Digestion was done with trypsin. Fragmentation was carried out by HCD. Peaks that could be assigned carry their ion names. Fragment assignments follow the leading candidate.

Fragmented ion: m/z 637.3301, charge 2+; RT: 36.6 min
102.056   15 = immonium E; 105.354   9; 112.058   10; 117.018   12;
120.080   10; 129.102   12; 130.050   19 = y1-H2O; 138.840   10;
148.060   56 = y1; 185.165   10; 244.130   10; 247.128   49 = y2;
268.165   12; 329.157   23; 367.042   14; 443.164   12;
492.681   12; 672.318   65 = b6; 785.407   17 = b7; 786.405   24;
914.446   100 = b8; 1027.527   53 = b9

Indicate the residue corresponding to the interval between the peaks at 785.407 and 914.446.
The gap comes to 129.039. The residue that fits is glutamate (E), residue mass 129.043.

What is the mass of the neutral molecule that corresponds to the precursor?
The value is 1272.646 Da, the product of (m/z − 1.00728) and 2.

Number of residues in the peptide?
Residue count: 11.

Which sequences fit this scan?
1) KVDEAEIELVE, very high

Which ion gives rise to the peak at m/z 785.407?
mz=785.407; ion=b7; description=the first 7 residues (KVDEAEI), charge 1+